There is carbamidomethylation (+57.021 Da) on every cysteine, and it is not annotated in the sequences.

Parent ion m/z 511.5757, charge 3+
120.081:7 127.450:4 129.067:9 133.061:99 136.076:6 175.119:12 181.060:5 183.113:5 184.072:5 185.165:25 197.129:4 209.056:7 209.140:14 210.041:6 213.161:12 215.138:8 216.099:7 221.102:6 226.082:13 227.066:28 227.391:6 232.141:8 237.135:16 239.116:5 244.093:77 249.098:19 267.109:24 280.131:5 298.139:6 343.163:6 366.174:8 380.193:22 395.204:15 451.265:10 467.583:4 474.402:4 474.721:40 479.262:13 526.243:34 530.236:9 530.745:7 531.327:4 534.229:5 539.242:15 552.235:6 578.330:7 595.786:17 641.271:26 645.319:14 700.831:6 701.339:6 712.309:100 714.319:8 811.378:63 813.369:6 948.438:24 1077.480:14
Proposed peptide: DQVIEHVADMYGR
Conf.: near certain, 99%
Modifications: none | Elemental formula: C65H101N19O22S | Theoretical neutral mass: 1531.7089 Da | Explained intensity: 74% | Bonds covered: 11 of 12 | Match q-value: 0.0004 | Protein's organism: Escherichia coli | Neutral mass: 1531.705 Da
What each peak is:
120.081 7 ?
127.450 4 ?
129.067 9 ?
133.061 99 ?
136.076 6 immonium Y
175.119 12 y1
181.060 5 ?
183.113 5 ?
184.072 5 ?
185.165 25 int(VI-CO)
197.129 4 ?
209.056 7 ?
209.140 14 int(HV-CO)
210.041 6 ?
213.161 12 int(VI)
215.138 8 ?
216.099 7 a2
221.102 6 ?
226.082 13 b2-H2O
227.066 28 b2-NH3
227.391 6 ?
232.141 8 y2
237.135 16 int(HV)
239.116 5 int(EH-CO)
244.093 77 b2
249.098 19 int(EH-H2O)
267.109 24 int(EH)
280.131 5 ?
298.139 6 ?
343.163 6 b3
366.174 8 int(EHV)
380.193 22 int(IEH)
395.204 15 y3
451.265 10 ?
467.583 4 ?
474.402 4 ?
474.721 40 y8²⁺
479.262 13 int(VIEH)
526.243 34 y4
530.236 9 y9-H2O²⁺
530.745 7 ?
531.327 4 ?
534.229 5 ?
539.242 15 y9²⁺
552.235 6 ?
578.330 7 ?
595.786 17 y10²⁺
641.271 26 y5
645.319 14 y11²⁺
700.831 6 y12-NH3²⁺
701.339 6 y12-NH3²⁺ iso1
712.309 100 y6
714.319 8 ?
811.378 63 y7
813.369 6 ?
948.438 24 y8
1077.480 14 y9

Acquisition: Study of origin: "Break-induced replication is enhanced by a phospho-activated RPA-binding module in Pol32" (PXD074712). Species in the dataset: Escherichia coli and Saccharomyces cerevisiae. Recorded for this sample: material: recombinant Trx-Pol32 RBM (aa 248-264) fusion protein expressed in E. coli; treatment: in vitro kinase reaction with TAP-tagged Cka2. Digestion enzyme: trypsin. Acquired on Orbitrap Exploris 480 with HCD.